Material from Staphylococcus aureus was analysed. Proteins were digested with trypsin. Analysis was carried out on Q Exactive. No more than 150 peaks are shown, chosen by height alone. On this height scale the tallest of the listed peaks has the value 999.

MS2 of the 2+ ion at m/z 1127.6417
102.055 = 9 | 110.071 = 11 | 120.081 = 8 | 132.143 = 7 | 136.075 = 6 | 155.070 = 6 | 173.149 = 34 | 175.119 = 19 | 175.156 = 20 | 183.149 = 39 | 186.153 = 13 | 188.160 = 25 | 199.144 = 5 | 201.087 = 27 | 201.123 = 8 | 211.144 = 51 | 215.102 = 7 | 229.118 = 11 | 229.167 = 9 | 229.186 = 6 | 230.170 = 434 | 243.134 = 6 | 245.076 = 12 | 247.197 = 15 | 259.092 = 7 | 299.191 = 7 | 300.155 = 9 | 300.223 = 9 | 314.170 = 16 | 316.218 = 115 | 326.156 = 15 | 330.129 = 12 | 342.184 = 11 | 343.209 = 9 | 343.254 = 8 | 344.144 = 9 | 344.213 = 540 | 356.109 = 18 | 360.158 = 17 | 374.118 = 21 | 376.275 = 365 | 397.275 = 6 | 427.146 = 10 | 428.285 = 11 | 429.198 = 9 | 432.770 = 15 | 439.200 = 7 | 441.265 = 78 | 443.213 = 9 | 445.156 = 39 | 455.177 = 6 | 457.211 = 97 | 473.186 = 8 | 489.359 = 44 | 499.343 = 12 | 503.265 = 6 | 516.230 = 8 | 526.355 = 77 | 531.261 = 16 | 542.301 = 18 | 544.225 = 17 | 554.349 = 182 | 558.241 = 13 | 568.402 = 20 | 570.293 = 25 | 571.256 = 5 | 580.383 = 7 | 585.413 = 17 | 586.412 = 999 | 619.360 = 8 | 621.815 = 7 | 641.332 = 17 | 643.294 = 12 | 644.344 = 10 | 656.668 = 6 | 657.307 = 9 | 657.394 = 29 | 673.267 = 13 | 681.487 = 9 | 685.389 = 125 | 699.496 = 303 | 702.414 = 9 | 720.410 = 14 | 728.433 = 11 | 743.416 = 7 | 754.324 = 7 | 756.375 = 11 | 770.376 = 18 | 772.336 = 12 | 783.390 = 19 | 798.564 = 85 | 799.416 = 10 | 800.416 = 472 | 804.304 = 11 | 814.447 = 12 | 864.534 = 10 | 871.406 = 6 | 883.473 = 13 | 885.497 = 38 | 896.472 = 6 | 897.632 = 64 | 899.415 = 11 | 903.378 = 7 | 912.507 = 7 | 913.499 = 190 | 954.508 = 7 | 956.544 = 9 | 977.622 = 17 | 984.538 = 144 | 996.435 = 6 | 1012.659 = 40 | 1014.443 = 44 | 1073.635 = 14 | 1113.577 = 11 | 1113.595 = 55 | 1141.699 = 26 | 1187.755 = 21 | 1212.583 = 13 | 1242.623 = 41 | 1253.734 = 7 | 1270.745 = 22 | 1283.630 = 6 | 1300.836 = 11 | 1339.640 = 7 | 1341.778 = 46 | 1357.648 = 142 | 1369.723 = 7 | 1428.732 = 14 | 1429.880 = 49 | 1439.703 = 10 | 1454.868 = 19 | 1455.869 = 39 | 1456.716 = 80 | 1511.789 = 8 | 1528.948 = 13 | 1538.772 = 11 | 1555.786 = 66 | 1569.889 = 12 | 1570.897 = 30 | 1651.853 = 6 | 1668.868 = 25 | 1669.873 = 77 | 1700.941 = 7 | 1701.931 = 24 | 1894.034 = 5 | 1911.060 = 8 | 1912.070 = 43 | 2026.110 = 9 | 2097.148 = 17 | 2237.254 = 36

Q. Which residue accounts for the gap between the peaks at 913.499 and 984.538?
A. The gap amounts to 71.039; the matching residue is alanine (A) at residue mass 71.037.

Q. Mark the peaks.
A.
102.06	imm. E
183.15	int. PL-28
199.14	int. VV
201.09	int. AE
201.12	int. DI-28
211.14	int. PL
215.10	int. DV
229.12	int. DI
230.17	cleaved tag
245.08	int. ED
259.09	int. EE
300.16	int. DIA
314.17	int. IAE
316.22	a1
330.13	int. AEE
342.18	int. PLM
344.14	int. EDV
344.21	b1
356.11	int. EED-18
360.16	int. LMD
374.12	int. EED
376.28	y1
429.20	int. DIAE
441.27	b2
443.21	int. IAEE
445.16	int. AEED
457.21	int. PLMD
473.19	int. EEDV
489.36	y2
526.36	a3
554.35	b3
568.40	y3-18
570.29	int. PLMDI
586.41	y3
641.33	int. PLMDIA
657.39	a4
681.49	y4-18
685.39	b4
699.50	y4
783.39	b5-17
798.56	y5
800.42	b5
896.47	b6-17
897.63	y6
913.50	b6
956.54	a7
984.54	b7
1012.66	y7
1113.58	b8
1141.70	y8
1242.62	b9
1270.75	y9
1339.64	b10-18
1341.78	y10
1357.65	b10
1439.70	b11-17
1454.87	y11
1456.72	b11
1538.77	b12-17
1555.79	b12
1569.89	y12
1651.85	b13-17
1668.87	b13
1700.94	y13
1894.03	y15-17
1911.06	y15

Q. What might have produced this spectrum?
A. [TMT6plex]-NPLMDIAEEDVVLPLK[TMT6plex]
Assignment confidence: 0.99
Other candidates: nothing close

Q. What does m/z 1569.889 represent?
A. The peak at m/z 1569.889 is y12: the last 12 residues (DIAEEDVVLPLK), charge 1+.

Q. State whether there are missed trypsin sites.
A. Zero missed sites.